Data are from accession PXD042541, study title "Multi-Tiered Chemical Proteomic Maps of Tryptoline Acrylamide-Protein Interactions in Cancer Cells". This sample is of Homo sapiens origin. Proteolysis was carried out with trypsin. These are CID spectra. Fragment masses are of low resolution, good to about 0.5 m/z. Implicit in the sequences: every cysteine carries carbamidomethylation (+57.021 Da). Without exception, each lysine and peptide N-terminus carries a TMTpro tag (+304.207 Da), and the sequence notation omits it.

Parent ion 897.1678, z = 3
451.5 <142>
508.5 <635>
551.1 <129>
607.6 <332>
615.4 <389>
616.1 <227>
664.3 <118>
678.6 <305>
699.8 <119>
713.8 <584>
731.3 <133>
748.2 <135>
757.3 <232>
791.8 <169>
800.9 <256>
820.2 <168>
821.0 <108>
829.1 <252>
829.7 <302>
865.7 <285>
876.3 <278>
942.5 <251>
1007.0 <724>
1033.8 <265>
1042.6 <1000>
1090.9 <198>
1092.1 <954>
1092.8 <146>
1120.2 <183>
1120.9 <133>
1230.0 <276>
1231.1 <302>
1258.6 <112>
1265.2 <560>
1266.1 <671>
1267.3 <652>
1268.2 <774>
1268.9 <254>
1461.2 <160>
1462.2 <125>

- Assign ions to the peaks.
  451.5,y1
508.5,y2
607.6,y3
678.6,y4
1033.8,y7
1090.9,y8
731.3,y12^2
551.1,b4^2
615.4,b5^2
664.3,b6^2
713.8,b7^2
757.3,b8^2
800.9,b9^2
829.1,b10^2
942.5,b12^2
1007.0,b13^2
1092.1,b15^2
748.2,b8-H2O^2
791.8,b9-H2O^2
820.2,b10-H2O^2

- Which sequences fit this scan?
  FSKEEPVSSGPEEAVGK
Assignment confidence: very high
Competing matches: -

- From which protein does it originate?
  Nucleolar protein 56 (NOP56, O00567), residues 562 to 578.

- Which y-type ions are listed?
  y1, y2, y3, y4, y7, y8 and y12.

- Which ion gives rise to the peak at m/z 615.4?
  Peak m/z 615.4 -> b5^2: the first 5 residues (FSKEE), charge 2+.

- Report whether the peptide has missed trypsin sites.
  The number of missed sites is 1: after K3.